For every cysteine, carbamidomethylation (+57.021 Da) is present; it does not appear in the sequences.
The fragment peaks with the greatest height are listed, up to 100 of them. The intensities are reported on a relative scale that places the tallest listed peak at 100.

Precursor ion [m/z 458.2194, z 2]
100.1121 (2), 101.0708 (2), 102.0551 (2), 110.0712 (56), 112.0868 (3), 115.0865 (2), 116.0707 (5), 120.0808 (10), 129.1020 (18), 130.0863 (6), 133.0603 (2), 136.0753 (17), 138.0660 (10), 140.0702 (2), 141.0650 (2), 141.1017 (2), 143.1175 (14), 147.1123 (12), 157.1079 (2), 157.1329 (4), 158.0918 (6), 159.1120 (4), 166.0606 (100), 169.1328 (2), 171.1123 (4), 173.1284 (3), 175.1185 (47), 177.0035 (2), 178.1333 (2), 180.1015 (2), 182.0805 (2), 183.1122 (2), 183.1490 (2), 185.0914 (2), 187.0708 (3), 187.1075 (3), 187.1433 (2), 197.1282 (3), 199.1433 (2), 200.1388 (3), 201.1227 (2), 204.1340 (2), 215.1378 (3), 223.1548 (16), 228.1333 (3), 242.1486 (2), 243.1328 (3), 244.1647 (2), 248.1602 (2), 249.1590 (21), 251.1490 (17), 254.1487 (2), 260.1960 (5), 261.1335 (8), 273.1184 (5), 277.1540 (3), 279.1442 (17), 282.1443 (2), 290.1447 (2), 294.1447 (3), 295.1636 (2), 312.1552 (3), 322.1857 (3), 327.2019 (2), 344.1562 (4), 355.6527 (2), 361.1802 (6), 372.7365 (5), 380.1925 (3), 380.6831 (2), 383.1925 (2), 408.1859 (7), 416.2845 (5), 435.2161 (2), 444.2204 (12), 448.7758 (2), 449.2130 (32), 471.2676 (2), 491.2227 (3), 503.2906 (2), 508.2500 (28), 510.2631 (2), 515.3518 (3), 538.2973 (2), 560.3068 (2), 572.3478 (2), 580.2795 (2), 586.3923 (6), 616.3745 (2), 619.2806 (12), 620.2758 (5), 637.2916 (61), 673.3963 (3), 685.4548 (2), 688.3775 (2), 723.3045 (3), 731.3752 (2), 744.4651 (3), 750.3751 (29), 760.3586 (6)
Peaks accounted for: 175.1185 y(1) +R, 290.1447 y(2) +D, 361.1802 y(3) +A, 508.2500 y(4) +F, 637.2916 y(5) +E, 750.3751 y(6) +I, 166.0606 b(1) +[Formyl]-H, 279.1442 b(2) +I, 408.1859 b(3) +E, 157.1079 y(1)-H2O, 158.0918 y(1)-NH3, 273.1184 y(2)-NH3, 344.1562 y(3)-NH3, 491.2227 y(4)-NH3, 619.2806 y(5)-H2O, 261.1335 b(2)-H2O, 723.3045 b(6)-H2O, 138.0660 a(1), 251.1490 a(2), 380.1925 a(3), 449.2130 prec-H2O²⁺, 187.0708 int AD, 215.1378 int IE-CO, 243.1328 int IE, 102.0551 immonium E, 110.0712 immonium H, 112.0868 immonium R-NH3, 120.0808 immonium F
Match: [Formyl]-HIEFADR
Chance of being right: 90%
Molecular formula: C40H58N12O13
Error: -0.4 ppm
Matched intensity: 63%
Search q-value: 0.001
Source protein: 60 kDa heat shock protein, mitochondrial (hspA, Q54J97)
Protein positions: 76-82
Taxon: Dictyostelium discoideum
Measured neutral mass: 914.424 Da
Residues the ladder does not order: none

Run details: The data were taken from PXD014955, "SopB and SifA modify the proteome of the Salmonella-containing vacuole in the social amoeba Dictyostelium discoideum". Species in the dataset: Dictyostelium discoideum and Salmonella enterica subsp. enterica serovar Typhimurium str. 14028S. Recorded for this sample: fraction: gel slice 5. Cleavage enzyme: trypsin. The instrument in this experiment was Q Exactive; ions were fragmented by HCD.